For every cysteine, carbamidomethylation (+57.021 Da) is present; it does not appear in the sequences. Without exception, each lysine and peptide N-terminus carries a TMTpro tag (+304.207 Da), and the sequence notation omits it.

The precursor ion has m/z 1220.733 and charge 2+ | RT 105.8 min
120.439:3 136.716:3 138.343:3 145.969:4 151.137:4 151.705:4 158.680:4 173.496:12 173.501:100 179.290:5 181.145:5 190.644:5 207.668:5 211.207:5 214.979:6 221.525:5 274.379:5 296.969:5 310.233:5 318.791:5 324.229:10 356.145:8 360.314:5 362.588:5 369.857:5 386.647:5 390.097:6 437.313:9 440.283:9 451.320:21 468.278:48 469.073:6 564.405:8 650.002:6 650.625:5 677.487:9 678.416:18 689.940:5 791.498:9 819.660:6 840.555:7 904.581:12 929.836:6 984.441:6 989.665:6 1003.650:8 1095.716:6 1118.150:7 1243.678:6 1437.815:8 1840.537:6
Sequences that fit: {"YPLIIVPEEIEYLLK": "near certain"}
Modified residues: only the fixed ones
Molecular formula: C106[13C]14H192N18[15N]4O30
Explained intensity: 39%
Bonds covered: 9 of 14
Order not shown by the fragments: P2-L3, P7-E11
Fragment matches: b1 468.278 | y1 451.320 | b3 678.416 | b5 904.581 | PLI internal 324.229 | y3 677.487 | b4 791.498 | PLII internal 437.313 | a1 440.283 | y2 564.405 | b6 1003.650 | y9 1437.815 | PEE internal 356.145 | y4 840.555

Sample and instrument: The sample was obtained from Rattus norvegicus. Conditions of this sample: material: whole brain. Peptides were produced with trypsin as the protease. Recorded with HCD fragmentation (instrument: Orbitrap Fusion).